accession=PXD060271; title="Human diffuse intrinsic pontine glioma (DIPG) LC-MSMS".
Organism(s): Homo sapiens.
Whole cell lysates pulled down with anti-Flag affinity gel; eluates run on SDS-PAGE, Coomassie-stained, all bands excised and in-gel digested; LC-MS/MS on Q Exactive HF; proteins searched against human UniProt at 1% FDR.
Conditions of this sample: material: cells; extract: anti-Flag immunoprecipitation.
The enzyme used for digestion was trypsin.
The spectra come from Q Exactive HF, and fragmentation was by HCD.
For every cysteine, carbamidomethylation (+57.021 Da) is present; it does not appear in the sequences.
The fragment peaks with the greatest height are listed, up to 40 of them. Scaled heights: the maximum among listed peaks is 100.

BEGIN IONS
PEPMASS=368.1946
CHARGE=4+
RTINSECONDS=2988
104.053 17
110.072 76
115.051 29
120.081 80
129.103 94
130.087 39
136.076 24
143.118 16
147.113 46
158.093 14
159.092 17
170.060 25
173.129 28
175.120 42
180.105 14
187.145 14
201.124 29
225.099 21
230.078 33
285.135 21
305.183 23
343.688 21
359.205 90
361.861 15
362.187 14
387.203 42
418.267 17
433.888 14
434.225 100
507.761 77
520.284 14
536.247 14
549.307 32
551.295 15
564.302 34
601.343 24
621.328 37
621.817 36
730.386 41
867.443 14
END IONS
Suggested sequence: LGGDLFHENKPSR, high
Theoretical neutral mass: 1468.7423 Da
Error: +4.8 ppm
Intensity explained: 56%
Cleavages seen: 9 of 12
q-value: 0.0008
Source protein: Double-strand break repair protein MRE11 (MRE11, P49959)
Location: 57-69
Organism: Homo sapiens
Measured neutral mass: 1468.749 Da
Identified fragments: 175.120 y1, 359.205 y3, 180.105 y3++, 601.343 y5, 730.386 y6, 867.443 y7, 434.225 y7++, 507.761 y8++, 564.302 y9++, 621.817 y10++, 433.888 y11+++, 158.093 y1-NH3, 143.118 a2, 115.051 internal-GG, 230.078 internal-GGD, 285.135 internal-FH, 110.072 imm. H, 120.081 imm. F